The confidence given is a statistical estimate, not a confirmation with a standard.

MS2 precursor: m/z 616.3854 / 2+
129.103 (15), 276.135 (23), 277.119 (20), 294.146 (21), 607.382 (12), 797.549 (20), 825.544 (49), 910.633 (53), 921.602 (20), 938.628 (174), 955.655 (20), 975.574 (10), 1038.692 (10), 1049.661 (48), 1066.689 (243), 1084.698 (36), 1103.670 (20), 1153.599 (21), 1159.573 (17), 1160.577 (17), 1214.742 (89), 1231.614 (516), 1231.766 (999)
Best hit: KKRKGQVIQF - firm
Elemental formula: C56H98N18O13; Calculated mass: 1230.7561 Da; Precursor mass error: +0.1 ppm; Intensity explained: 70%; Cleavages seen: 5 of 9; Precursor neutral mass: 1230.756 Da; Order taken from the database: R3-V7
Fragment matches: {"y2-H2O": 276.135, "y2-NH3": 277.119, "y2": 294.146, "precursor-H2O^2": 607.382, "a7": 797.549, "b7": 825.544, "a8": 910.633, "b8-NH3": 921.602, "b8": 938.628, "y8": 975.574, "a9": 1038.692, "b9-NH3": 1049.661, "b9": 1066.689, "y9": 1103.670, "precursor": 1231.766}

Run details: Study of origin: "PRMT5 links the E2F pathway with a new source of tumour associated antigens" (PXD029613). The sample material stems from Homo sapiens. Proteolytic digestion was not part of the sample preparation. The measurements were made on Orbitrap Fusion Lumos.